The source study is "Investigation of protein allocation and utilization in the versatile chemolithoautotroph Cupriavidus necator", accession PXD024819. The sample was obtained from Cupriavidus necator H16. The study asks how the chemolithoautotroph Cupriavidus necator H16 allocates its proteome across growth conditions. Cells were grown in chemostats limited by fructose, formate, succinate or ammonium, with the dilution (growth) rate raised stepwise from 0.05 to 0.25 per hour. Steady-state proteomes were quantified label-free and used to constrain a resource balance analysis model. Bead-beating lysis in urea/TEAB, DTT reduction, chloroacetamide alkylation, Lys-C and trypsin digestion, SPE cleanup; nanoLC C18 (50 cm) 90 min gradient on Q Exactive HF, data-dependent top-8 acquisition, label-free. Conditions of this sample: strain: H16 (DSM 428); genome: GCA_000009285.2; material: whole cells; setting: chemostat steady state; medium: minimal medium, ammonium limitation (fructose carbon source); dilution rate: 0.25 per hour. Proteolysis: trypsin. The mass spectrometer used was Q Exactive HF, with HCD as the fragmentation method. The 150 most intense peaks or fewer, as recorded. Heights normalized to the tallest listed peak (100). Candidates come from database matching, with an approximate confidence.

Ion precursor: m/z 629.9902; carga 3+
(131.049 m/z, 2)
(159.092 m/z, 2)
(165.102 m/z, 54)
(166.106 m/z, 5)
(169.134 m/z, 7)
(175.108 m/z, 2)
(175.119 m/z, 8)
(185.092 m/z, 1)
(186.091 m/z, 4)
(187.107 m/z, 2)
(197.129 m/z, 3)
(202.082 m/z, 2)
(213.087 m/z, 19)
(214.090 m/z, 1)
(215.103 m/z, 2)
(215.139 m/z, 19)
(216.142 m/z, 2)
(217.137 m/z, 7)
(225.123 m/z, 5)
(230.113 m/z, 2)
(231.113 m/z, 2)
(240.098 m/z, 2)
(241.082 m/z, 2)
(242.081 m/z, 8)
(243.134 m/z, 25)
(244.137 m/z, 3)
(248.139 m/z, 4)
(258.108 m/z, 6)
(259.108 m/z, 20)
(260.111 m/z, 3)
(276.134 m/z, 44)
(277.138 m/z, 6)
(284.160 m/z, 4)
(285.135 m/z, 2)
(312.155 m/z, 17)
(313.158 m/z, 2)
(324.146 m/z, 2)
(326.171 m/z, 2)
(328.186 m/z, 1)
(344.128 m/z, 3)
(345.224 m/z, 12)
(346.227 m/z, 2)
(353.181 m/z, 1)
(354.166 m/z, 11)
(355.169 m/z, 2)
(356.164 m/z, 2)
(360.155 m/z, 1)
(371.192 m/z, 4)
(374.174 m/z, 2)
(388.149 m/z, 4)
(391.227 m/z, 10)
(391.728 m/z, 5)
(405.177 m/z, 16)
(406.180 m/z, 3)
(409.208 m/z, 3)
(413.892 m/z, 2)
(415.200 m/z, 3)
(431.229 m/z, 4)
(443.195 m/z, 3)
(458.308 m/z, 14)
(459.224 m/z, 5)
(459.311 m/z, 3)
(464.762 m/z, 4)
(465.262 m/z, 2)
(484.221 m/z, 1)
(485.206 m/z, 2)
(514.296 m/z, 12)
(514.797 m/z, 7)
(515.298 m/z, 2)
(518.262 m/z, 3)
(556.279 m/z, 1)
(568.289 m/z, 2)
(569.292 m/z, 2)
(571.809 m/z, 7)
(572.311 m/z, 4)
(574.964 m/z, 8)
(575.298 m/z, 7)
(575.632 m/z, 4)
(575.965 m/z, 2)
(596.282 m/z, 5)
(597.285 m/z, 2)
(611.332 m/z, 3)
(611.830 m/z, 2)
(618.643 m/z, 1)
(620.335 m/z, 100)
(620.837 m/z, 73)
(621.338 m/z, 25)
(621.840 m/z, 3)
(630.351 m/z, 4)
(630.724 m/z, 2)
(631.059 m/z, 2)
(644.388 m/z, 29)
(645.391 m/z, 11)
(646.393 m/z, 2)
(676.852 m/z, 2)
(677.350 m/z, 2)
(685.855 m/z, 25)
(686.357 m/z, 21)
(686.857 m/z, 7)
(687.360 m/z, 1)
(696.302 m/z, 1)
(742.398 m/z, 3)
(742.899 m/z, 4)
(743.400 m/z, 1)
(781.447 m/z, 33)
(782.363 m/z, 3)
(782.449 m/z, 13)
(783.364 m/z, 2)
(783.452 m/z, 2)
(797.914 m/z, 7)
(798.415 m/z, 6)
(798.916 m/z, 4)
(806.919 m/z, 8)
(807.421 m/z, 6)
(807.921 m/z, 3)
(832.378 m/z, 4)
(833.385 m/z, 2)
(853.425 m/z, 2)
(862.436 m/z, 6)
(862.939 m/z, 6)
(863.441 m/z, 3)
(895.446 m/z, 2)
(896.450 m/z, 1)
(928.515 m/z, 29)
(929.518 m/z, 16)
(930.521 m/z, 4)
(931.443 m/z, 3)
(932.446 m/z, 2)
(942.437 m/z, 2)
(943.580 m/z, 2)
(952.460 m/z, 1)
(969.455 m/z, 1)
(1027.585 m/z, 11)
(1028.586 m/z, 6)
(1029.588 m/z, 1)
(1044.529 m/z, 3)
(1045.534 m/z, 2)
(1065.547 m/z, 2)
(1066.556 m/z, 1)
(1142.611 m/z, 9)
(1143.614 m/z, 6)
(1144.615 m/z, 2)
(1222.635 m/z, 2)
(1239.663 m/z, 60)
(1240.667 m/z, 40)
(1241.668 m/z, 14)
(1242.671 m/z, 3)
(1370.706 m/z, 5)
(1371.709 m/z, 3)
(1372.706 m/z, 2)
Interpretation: FQELMPDVFHWLGIR
P(correct): 0.99
Modifications: none; Chemical formula: C90H130N22O21S; Calculated mass: 1886.9502 Da; Error: -0.7 ppm; Precursor neutral mass: 1886.949 Da; Order taken from the database: F1-Q2, G13-I14
Fragment assignments:
ion	m/z
y1	175.119
y3	345.224
y4	458.308
y5	644.388
y6	781.447
y6^2+	391.227
y7	928.515
y7^2+	464.762
y8	1027.585
y8^2+	514.296
y9	1142.611
y9^2+	571.809
y10	1239.663
y10^2+	620.335
y11	1370.706
y11^2+	685.855
y12^2+	742.398
y13^2+	806.919
b2	276.134
b3	405.177
b4	518.262
y10-17	1222.635
y10-18^2+	611.332
y11-18^2+	676.852
y13-18^2+	797.914
y14-17^2+	862.436
b2-17	259.108
b3-17	388.149
b8-18	942.437
a2	248.139
internal PD-28	185.092
internal DV-28	187.107
internal PD	213.087
internal DV	215.103
internal EL-28	215.139
internal EL-18	225.123
internal QE-28	230.113
internal QE-18	240.098
internal EL	243.134
internal QE	258.108
internal FH	285.135
internal PDV	312.155
internal HW	324.146
internal MPD	344.128
internal QEL-18	353.181
internal ELM-18	356.164
internal QEL	371.192
internal ELM	374.174
internal MPDV	443.195
internal PDVF	459.224
internal PDVFH	596.282
internal PDVFHW	782.363
imm. W	159.092
internal PD 13C	214.090
internal EL-28 13C	216.142
internal EL 13C	244.137
b2-17 13C	260.111
b2 13C	277.138
internal PDV 13C	313.158
y3 13C	346.227
y6^2+ 13C	391.728
b3 13C	406.180
y4 13C	459.311
y7^2+ 13C	465.262
y8^2+ 13C	514.797
y8^2+ 13C2	515.298
y9^2+ 13C	572.311
internal PDVFH 13C	597.285
y10-18^2+ 13C	611.830
y10^2+ 13C	620.837
y10^2+ 13C2	621.338
y10^2+ 13C3	621.840
y5 13C	645.391
y5 13C2	646.393
y11-18^2+ 13C	677.350
y11^2+ 13C	686.357
y11^2+ 13C2	686.857
y11^2+ 13C3	687.360
y12^2+ 13C	742.899
y12^2+ 13C2	743.400
y6 13C	782.449
internal PDVFHW 13C	783.364
y6 13C2	783.452
y13-18^2+ 13C	798.415
y13-18^2+ 13C2	798.916
y13^2+ 13C	807.421
y13^2+ 13C2	807.921
y14-17^2+ 13C	862.939
y14-17^2+ 13C2	863.441
y7 13C	929.518
y7 13C2	930.521
y8 13C	1028.586
y8 13C2	1029.588
y9 13C	1143.614
y9 13C2	1144.615
y10 13C	1240.667
y10 13C2	1241.668
y10 13C3	1242.671
y11 13C	1371.709
y11 13C2	1372.706